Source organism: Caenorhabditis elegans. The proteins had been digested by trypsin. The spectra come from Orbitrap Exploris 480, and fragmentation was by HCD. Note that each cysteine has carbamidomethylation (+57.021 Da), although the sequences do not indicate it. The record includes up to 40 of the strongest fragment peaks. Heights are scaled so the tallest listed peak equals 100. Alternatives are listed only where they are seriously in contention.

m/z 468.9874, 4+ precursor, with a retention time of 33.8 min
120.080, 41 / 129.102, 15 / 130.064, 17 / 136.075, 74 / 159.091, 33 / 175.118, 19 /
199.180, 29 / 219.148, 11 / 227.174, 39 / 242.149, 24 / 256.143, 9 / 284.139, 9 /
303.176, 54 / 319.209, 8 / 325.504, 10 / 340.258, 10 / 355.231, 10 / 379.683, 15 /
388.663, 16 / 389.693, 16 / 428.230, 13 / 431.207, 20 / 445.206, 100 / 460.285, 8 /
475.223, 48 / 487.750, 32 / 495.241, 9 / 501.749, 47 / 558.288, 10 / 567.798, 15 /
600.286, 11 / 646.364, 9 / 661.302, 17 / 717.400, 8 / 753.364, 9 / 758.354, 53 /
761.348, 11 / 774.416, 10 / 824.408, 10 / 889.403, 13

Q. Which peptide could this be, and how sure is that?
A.
1. IGVCHGHQIIPWGDQR (confidence 0.99)

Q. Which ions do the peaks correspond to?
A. 175.118: y1, 303.176: y2, 475.223: y4, 661.302: y5, 758.354: y6, 379.683: y6++, 284.139: b5++, 761.348: b7, 889.403: b8, 445.206: b8++, 501.749: b9++, 558.288: b10++, 199.180: int(II-CO), 227.174: int(II), 242.149: int(QI), 355.231: int(QII), 159.091: W immonium